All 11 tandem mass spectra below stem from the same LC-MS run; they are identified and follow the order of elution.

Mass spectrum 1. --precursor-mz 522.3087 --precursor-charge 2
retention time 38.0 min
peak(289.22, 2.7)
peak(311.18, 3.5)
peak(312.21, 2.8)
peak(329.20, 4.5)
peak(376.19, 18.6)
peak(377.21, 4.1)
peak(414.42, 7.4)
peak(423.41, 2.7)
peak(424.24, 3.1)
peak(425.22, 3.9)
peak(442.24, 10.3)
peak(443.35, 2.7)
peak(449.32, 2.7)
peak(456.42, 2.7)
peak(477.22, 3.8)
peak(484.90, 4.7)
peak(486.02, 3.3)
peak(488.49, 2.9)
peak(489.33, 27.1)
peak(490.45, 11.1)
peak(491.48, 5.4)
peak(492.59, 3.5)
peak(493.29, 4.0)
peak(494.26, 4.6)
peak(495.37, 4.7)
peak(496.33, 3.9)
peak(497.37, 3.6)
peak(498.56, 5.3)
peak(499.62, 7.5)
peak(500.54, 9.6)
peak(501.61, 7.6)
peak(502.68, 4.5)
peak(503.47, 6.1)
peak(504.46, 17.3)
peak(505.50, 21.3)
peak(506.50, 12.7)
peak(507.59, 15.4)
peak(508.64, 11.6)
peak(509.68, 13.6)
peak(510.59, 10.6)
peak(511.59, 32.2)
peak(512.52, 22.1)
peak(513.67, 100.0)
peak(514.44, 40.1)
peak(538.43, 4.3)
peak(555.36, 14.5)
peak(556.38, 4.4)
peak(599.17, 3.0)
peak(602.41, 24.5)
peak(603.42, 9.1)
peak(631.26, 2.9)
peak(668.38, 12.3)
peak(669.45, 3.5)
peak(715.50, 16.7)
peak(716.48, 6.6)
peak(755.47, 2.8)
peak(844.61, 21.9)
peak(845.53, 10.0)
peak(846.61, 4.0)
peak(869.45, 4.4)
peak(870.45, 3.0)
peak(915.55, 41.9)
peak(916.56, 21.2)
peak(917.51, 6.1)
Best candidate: KAELLLSNR (fairly high, 90%)
Calculated mass: 1042.6135 Da
Precursor error: -10.2 ppm
Fragment annotation:
513.67	prec-H2O^2
915.55	y8
489.33	y4
602.41	y5
844.61	y7
916.56	y8 isotope
376.19	y3
715.50	y6
555.36	b5
668.38	b6
490.45	y4 isotope
442.24	b4
845.53	y7 isotope
603.42	y5 isotope
716.48	y6 isotope
329.20	b3
869.45	b8
556.38	b5 isotope
538.43	b5-NH3
377.21	y3 isotope
425.22	b4-NH3
311.18	b3-H2O
669.45	b6 isotope
424.24	b4-H2O
870.45	b8 isotope
755.47	b7
443.35	b4 isotope
289.22	y2

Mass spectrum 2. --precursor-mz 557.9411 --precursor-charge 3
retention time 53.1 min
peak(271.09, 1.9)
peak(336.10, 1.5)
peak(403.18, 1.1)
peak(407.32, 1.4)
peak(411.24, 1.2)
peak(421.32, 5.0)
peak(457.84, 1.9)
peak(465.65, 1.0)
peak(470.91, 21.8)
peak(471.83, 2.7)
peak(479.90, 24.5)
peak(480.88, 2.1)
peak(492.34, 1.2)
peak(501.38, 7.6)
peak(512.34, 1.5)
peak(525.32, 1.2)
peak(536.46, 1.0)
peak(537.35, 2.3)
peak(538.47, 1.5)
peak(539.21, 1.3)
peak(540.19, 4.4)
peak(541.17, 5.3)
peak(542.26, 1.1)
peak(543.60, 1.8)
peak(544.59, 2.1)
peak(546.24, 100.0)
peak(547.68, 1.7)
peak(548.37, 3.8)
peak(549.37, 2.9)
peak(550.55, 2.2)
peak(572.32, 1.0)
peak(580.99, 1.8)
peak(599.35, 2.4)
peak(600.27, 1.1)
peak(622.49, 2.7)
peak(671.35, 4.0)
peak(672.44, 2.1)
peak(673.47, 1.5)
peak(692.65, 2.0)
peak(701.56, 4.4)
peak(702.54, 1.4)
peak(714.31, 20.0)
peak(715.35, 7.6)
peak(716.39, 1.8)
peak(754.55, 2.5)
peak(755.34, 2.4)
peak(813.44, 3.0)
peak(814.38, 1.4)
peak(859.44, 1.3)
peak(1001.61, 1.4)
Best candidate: NGVSDVVSTVDSTTYK (high, 99%)
Calculated mass: 1670.7999 Da
Precursor error: +0.9 ppm
Protein match: Foldase protein PrsA (prsA, Q8E602)
Fragment annotation:
479.90	b10^2
470.91	b10-H2O^2
714.31	y6
715.35	y6 isotope
501.38	y9^2
421.32	b9-H2O^2
701.56	y13^2
671.35	b7
813.44	y7
622.49	b13-H2O^2
754.55	b15-H2O^2
599.35	y5
537.35	b11^2
672.44	b7 isotope
814.38	y7 isotope
600.27	y5 isotope

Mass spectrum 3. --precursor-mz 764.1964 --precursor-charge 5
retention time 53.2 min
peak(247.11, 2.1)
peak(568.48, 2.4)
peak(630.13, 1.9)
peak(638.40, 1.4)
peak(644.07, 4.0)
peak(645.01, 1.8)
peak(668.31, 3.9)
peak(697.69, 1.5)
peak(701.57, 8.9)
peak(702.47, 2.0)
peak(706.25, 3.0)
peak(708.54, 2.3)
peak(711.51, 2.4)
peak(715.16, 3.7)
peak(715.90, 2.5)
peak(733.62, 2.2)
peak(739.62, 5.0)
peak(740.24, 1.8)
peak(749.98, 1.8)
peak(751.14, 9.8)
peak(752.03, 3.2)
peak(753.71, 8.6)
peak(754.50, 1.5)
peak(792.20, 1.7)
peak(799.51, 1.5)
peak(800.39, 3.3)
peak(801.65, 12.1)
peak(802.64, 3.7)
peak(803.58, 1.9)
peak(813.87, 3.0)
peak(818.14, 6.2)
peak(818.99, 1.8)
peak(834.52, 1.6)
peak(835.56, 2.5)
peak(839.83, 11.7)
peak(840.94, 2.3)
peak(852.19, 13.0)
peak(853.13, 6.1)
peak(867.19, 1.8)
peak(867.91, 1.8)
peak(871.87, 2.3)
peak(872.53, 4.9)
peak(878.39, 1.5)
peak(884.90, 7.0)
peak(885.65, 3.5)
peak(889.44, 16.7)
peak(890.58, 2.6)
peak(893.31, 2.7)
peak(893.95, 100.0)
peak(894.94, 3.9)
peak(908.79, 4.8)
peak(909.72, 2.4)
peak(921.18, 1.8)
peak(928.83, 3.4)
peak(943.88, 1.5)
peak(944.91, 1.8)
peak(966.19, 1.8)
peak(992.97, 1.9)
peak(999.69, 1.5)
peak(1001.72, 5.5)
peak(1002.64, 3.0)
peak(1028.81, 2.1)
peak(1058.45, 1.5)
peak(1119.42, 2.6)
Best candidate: FVSESGQSVIGQVKPDNSAALTTVDTPHHISAPDALK (fairly high, 90%)
Calculated mass: 3815.9330 Da
Precursor error: +3.3 ppm
Fragment annotation:
852.19	y16^2
801.65	y15^2
751.14	y14^2
701.57	y7 or y13^2
1001.72	b20^2
247.11	b2

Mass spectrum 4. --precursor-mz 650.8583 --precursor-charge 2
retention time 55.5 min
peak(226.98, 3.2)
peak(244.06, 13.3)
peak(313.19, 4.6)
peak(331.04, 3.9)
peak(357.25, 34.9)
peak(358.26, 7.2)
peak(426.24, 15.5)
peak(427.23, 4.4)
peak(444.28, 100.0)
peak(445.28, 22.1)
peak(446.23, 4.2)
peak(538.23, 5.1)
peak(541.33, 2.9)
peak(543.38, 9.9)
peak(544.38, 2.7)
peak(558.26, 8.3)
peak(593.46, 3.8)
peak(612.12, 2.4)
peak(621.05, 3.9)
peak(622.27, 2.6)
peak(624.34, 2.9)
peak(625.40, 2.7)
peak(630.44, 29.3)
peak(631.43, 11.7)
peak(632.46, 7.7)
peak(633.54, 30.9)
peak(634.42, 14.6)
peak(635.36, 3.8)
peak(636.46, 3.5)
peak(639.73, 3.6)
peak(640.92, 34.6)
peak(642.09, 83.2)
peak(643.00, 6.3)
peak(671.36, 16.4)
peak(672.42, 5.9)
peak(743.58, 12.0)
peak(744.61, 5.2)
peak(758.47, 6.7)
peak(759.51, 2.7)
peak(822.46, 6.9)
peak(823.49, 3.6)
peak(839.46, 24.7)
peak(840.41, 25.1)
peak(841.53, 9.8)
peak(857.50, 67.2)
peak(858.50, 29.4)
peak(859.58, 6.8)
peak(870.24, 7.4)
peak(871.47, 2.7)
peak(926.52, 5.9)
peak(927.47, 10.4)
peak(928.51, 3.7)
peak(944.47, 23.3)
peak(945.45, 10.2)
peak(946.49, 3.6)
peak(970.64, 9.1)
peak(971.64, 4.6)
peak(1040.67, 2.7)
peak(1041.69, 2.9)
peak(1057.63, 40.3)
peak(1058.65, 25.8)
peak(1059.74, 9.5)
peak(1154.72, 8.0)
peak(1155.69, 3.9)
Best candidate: DQSLNLSVSPLK (high, 99%)
Calculated mass: 1299.7034 Da
Precursor error: -1.1 ppm
Fragment annotation:
444.28	y4
642.09	prec-H2O^2
857.50	y8
1057.63	y10
357.25	y3
858.50	y8 isotope
630.44	y6
1058.65	y10 isotope
840.41	b8-NH3
839.46	b8-H2O
944.47	b9
445.28	y4 isotope
671.36	b6
426.24	b4-H2O or y4-H2O
244.06	b2
743.58	y7
631.43	y6 isotope
927.47	b9-NH3
945.45	b9 isotope
543.38	y5
841.53	b8-NH3 isotope
970.64	y9
558.26	b5
1154.72	b11
358.26	y3 isotope
758.47	b7
926.52	b9-H2O
672.42	b6 isotope
744.61	y7 isotope
971.64	y9 isotope
313.19	b3-H2O
331.04	b3
1155.69	b11 isotope
593.46	y11^2
928.51	b9-NH3 isotope
541.33	b5-NH3
544.38	y5 isotope
759.51	b7 isotope
1040.67	y10-NH3

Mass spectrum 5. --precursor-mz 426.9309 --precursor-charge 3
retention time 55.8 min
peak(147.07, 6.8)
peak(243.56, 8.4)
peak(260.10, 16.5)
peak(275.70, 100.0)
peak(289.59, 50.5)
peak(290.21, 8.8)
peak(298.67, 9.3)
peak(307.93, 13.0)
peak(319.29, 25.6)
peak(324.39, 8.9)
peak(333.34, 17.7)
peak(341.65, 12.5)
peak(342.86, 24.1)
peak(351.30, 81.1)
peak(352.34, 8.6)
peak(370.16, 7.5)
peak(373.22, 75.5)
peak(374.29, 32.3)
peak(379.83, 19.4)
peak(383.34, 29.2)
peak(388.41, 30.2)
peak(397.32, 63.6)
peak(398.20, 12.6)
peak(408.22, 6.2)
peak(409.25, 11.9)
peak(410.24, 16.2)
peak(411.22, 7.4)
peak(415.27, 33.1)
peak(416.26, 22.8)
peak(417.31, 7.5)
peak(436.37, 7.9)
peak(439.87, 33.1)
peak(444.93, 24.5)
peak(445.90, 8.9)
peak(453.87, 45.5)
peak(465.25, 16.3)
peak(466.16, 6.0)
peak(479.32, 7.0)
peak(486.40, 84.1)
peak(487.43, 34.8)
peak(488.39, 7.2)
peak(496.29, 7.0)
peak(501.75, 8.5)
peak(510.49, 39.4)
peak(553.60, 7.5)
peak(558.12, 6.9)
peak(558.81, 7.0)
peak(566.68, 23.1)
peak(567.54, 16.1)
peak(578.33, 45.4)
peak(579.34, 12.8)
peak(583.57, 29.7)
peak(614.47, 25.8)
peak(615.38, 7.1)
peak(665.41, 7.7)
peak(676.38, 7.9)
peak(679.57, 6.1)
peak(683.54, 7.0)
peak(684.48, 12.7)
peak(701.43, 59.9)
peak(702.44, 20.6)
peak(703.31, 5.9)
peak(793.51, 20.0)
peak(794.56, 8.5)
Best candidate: LDHLVSQILLK (high, 99%)
Calculated mass: 1277.7707 Da
Precursor error: +0.1 ppm
Protein match: Adc operon repressor AdcR (adcR, M1X897)
Fragment annotation:
486.40	y4
351.30	y6^2
373.22	y3
397.32	b7^2
701.43	y6
289.59	b5^2
453.87	b8^2
578.33	b5
510.49	b9^2
487.43	y4 isotope
388.41	b7-H2O^2
583.57	y10^2
614.47	y5
444.93	b8-H2O^2
702.44	y6 isotope
793.51	b7
333.34	b6^2
260.10	y2
307.93	y5^2
579.34	b5 isotope
684.48	y6-NH3
324.39	b6-H2O^2
794.56	b7 isotope
665.41	b6
615.38	y5 isotope
479.32	b4
683.54	y6-H2O
147.07	y1

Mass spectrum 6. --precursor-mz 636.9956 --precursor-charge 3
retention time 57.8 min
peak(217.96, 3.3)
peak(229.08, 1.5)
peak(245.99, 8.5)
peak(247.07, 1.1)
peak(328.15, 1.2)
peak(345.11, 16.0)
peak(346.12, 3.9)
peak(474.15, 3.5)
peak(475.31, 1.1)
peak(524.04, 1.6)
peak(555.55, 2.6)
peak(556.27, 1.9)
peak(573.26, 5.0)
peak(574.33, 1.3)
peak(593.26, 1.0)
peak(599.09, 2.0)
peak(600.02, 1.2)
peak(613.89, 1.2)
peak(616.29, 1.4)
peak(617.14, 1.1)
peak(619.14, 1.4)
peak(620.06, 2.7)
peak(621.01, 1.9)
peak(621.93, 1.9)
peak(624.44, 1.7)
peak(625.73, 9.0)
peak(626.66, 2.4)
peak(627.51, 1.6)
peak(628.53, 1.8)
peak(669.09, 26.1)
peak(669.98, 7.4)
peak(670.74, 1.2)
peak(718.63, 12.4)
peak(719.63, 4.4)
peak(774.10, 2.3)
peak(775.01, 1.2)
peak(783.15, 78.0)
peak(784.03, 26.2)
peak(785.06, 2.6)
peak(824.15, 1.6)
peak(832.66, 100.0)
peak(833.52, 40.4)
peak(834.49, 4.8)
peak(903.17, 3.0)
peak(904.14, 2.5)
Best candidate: NMVEVPMVGTTIPHEVR (fairly high, 90%)
Calculated mass: 1907.9597 Da
Precursor error: +2.7 ppm
Protein match: Small ribosomal subunit protein uS5 (rpsE, Q8E7S4)
Fragment annotation:
832.66	y15^2
783.15	y14^2
669.09	y12^2
345.11	b3
718.63	y13^2
245.99	b2
573.26	b5
474.15	b4
217.96	a2
774.10	y14-H2O^2
574.33	b5 isotope
475.31	b4 isotope

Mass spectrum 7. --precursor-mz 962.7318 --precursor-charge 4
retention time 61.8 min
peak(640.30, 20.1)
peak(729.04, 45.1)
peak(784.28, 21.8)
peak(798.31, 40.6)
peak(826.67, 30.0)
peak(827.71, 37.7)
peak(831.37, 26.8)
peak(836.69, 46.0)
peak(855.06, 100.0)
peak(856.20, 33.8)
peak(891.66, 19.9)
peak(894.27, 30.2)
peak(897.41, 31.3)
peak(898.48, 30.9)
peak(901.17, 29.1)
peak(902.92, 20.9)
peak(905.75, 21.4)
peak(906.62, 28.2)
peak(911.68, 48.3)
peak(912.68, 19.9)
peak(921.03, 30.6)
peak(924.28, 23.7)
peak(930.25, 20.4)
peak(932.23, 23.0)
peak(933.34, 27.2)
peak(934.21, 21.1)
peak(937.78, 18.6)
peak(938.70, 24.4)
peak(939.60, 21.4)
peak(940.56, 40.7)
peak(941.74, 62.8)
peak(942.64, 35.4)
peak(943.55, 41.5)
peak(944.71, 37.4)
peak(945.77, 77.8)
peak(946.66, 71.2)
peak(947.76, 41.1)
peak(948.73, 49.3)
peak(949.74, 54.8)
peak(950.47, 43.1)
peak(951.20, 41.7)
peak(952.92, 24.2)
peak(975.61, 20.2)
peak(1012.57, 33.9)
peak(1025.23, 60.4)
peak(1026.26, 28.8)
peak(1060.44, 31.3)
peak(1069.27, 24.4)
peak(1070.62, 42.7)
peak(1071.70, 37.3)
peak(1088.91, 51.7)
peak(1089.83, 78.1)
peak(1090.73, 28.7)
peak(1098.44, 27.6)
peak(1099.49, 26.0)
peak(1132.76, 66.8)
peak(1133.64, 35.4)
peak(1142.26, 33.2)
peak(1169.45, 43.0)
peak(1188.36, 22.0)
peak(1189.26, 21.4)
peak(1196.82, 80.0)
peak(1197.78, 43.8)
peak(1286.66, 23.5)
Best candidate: TINVQGGGSGTGLSQVQSGAVQIGNSDLFAEEKDGIDAK (fairly high, 90%)
Calculated mass: 3846.8872 Da
Precursor error: +2.8 ppm
Protein match: Phosphate-binding protein PstS 1 (pstS1, Q8E5K2)
Fragment annotation:
1196.82	y23^2
1132.76	y22^2
1025.23	y19^2
1088.91	y21^2
950.47	b21^2
1070.62	b23^2
798.31	y23^3
1060.44	y20^2 or y32^3
1098.44	y34^3
831.37	y24^3
975.61	y18^2
891.66	b20-H2O^2

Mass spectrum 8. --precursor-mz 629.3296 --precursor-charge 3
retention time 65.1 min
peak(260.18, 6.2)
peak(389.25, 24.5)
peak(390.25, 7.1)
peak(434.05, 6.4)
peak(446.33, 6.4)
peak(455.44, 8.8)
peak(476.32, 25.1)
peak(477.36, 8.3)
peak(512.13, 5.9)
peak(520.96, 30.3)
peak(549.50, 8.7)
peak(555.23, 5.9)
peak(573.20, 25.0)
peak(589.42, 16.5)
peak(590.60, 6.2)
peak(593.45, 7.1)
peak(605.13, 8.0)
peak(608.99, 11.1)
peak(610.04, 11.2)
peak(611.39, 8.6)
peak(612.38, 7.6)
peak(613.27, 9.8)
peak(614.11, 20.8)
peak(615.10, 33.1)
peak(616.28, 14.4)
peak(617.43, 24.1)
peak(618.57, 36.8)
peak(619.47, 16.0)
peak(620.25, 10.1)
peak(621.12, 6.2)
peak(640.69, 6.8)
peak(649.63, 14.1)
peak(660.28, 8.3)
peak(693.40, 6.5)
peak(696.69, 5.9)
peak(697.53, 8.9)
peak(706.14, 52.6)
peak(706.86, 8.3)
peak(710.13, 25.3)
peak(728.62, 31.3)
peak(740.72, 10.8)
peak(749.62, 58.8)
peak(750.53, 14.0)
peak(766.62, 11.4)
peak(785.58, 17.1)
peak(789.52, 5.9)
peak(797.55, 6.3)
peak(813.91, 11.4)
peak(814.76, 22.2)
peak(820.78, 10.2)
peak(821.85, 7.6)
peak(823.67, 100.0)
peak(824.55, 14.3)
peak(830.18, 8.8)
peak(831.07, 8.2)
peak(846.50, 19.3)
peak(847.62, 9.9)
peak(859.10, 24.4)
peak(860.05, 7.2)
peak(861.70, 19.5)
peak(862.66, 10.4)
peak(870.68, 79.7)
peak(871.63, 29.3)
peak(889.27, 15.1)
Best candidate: NSHVVSLTAMGEAISELK (high, 99%)
Calculated mass: 1884.9615 Da
Precursor error: +2.9 ppm
Fragment annotation:
870.68	b17^2
749.62	b15^2
706.14	b14^2
520.96	b10^2
476.32	y4
389.25	y3
614.11	b12^2
846.50	y8
589.42	y5
649.63	b13^2
813.91	b16^2
847.62	y8 isotope
455.44	b9^2
549.50	b11^2
477.36	y4 isotope
660.28	y6
390.25	y3 isotope
446.33	b9-H2O^2
260.18	y2
590.60	y5 isotope
789.52	y7

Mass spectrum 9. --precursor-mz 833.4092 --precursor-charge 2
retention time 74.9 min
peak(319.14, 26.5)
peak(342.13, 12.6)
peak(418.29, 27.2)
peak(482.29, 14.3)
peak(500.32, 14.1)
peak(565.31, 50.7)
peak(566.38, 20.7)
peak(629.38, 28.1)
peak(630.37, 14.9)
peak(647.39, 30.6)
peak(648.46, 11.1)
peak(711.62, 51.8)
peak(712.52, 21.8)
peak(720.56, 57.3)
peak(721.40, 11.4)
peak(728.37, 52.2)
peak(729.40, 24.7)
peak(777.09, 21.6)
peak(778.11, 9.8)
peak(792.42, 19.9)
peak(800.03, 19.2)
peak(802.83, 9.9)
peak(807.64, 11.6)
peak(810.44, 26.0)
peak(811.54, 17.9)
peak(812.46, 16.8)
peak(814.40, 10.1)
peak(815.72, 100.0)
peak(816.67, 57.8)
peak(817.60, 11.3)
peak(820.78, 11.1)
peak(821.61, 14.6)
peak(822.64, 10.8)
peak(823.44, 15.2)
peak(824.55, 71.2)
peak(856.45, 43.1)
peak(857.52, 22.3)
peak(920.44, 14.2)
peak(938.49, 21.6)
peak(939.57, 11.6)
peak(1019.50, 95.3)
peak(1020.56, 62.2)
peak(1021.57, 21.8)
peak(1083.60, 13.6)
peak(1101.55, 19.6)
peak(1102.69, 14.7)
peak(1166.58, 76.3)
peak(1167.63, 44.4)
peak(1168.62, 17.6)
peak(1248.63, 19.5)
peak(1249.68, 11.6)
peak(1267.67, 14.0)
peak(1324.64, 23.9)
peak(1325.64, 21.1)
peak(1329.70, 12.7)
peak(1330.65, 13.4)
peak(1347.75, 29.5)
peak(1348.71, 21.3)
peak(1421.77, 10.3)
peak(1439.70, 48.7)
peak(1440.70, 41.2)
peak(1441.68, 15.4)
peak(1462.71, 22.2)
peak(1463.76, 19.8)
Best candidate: LLDGTFYQYFVDGK (high, 99%)
Calculated mass: 1664.8086 Da
Precursor error: -2.9 ppm
Fragment annotation:
1019.50	y8
1166.58	y9
824.55	prec-H2O^2
1020.56	y8 isotope
720.56	y12^2
728.37	y6
565.31	y5
1439.70	y12
1167.63	y9 isotope
856.45	y7
1440.70	y12 isotope
647.39	b6
1347.75	b11
629.38	b6-H2O
418.29	y4
319.14	y3
810.44	b7
729.40	y6 isotope
1324.64	y11
857.52	y7 isotope
1462.71	b12
938.49	b8
777.09	y13^2
1348.71	b11 isotope
1325.64	y11 isotope
566.38	y5 isotope
792.42	b7-H2O
1463.76	b12 isotope
1101.55	b9
1248.63	b10
630.37	b6-H2O isotope
1102.69	b9 isotope
482.29	b5-H2O
920.44	b8-H2O
500.32	b5
1267.67	y10
1083.60	b9-H2O
1330.65	b11-NH3
1329.70	b11-H2O
342.13	b3
939.57	b8 isotope
1249.68	b10 isotope
648.46	b6 isotope

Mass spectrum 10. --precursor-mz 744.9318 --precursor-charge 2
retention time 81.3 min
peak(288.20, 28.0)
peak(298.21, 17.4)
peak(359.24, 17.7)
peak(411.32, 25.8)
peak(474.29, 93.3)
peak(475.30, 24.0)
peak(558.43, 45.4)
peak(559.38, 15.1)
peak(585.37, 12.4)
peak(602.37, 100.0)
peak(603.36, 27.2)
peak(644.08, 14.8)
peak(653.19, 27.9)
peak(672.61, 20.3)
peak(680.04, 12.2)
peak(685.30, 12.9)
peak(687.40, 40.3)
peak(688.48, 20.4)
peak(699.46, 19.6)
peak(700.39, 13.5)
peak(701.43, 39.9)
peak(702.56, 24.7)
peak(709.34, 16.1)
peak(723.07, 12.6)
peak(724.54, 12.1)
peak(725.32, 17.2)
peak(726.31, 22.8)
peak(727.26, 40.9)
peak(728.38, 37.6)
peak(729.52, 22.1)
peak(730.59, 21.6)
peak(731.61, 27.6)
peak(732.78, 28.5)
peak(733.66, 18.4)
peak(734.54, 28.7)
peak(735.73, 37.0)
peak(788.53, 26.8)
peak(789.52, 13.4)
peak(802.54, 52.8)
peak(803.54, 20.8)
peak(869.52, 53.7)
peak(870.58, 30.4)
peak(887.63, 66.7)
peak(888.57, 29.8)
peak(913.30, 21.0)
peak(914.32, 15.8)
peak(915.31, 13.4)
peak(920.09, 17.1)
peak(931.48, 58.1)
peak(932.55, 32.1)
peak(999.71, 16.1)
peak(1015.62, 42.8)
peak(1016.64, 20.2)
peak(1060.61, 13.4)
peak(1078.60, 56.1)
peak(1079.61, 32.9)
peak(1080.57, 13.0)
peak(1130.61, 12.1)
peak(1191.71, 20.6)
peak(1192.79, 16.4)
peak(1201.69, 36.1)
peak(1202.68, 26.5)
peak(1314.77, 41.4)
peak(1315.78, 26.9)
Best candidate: ALILFETVQDALR (fairly high, 90%)
Calculated mass: 1487.8348 Da
Precursor error: +9.6 ppm
Fragment annotation:
602.37	y5
474.29	y4
887.63	b8
931.48	y8
1078.60	y9
869.52	b8-H2O
802.54	y7
558.43	b5
1015.62	b9
1314.77	b12
687.40	b6
701.43	y6
735.73	prec-H2O^2
1201.69	b11
1079.61	y9 isotope
932.55	y8 isotope
870.58	b8-H2O isotope
888.57	b8 isotope
288.20	y2
653.19	y11^2
603.36	y5 isotope
1315.78	b12 isotope
788.53	b7
1202.68	b11 isotope
411.32	b4
475.30	y4 isotope
803.54	y7 isotope
1191.71	y10
688.48	b6 isotope
1016.64	b9 isotope
359.24	y3
298.21	b3
1192.79	y10 isotope
559.38	b5 isotope
1060.61	y9-H2O
789.52	b7 isotope
585.37	y5-NH3
1130.61	b10

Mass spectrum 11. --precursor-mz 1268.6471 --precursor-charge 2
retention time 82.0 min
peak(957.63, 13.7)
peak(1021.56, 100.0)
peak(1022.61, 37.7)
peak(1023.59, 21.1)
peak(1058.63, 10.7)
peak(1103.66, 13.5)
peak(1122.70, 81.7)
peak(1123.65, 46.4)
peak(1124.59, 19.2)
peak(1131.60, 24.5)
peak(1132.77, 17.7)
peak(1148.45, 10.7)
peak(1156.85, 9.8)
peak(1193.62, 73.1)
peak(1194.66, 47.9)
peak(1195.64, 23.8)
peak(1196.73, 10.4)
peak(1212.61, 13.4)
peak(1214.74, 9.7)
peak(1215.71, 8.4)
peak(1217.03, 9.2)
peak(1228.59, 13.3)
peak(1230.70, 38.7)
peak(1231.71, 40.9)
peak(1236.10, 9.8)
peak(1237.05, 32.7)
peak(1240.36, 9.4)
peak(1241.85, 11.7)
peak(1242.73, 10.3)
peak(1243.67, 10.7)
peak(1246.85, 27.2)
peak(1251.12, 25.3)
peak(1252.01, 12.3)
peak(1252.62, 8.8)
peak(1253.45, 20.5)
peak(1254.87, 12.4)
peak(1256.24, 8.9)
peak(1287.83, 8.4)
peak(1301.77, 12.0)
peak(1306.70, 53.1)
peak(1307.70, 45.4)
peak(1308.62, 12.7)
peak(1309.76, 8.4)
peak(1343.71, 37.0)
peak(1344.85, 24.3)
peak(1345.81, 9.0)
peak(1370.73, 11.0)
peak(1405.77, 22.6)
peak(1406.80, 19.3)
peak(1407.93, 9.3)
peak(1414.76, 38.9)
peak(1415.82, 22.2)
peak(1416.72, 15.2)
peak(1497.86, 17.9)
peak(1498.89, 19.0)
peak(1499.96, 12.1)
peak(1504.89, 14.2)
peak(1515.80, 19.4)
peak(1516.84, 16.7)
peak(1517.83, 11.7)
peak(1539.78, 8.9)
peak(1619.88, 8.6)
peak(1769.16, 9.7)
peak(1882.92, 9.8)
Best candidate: IQGGWLDFDVVIATPDM(ox)M(ox)ALVGR (fairly high, 90%)
Calculated mass: 2535.2502 Da
Precursor error: +11.6 ppm
Protein match: Large ribosomal subunit protein uL1 (rplA, P66093)
Fragment annotation:
1021.56	y9
1122.70	y10
1193.62	y11
1306.70	y12
1194.66	y11 isotope
1123.65	y10 isotope
1307.70	y12 isotope
1414.76	b13
1230.70	b11
1022.61	y9 isotope
1343.71	b12
1131.60	b10
1344.85	b12 isotope
1405.77	y13
1415.82	b13 isotope
1515.80	b14
1406.80	y13 isotope
1498.89	b14-NH3
1497.86	b14-H2O
1132.77	b10 isotope
1516.84	b14 isotope
1504.89	y14
1103.66	a10
1212.61	b11-H2O
1499.96	b14-NH3 isotope
1619.88	y15

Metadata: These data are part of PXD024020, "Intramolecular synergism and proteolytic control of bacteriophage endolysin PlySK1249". The study covers Streptococcus agalactiae FSL S3-026 and Streptococcus dysgalactiae subsp. equisimilis SK1249. Digestion enzyme: trypsin. Fragment tolerance: 0.5 m/z.